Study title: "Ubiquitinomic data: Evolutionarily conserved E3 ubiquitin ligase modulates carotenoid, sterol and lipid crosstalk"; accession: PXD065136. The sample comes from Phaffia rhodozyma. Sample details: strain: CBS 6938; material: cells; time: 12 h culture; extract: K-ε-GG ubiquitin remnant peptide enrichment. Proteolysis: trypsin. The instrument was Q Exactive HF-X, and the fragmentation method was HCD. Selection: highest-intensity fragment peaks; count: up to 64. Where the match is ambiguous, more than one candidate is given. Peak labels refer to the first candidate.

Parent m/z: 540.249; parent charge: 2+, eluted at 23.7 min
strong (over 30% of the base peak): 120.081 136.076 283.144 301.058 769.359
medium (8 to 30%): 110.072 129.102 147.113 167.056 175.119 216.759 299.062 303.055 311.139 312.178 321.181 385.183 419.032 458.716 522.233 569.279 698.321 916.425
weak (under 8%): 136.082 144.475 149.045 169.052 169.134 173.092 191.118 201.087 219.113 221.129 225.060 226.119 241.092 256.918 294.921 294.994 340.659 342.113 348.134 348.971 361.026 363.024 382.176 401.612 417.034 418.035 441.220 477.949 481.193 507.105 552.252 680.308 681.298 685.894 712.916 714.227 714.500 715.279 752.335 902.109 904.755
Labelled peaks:
m/z 175.119: y1
m/z 312.178: y2
m/z 441.220: y3
m/z 569.279: y4
m/z 698.321: y5
m/z 769.359: y6
m/z 385.183: y6++
m/z 916.425: y7
m/z 458.716: y7++
m/z 311.139: b2
m/z 382.176: b3
m/z 552.252: y4-NH3
m/z 680.308: y5-H2O
m/z 681.298: y5-NH3
m/z 340.659: y5-H2O++
m/z 752.335: y6-NH3
m/z 283.144: a2
m/z 173.092: int. AE-CO
m/z 191.118: int. FA-CO
m/z 201.087: int. AE
m/z 219.113: int. FA
m/z 110.072: immonium H
m/z 120.081: immonium F
m/z 136.076: immonium Y
Proposed sequence: YFAEQEHR
Match confidence: almost certain, 99%
Not ruled out: nothing close
PTMs: none; Theoretical neutral mass: 1078.4832 Da; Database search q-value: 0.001; Protein match: Mov34-domain-containing protein (A0A0F7SNV5); Cleavage: one end was not made by the enzyme; Residues whose order the peaks leave open: none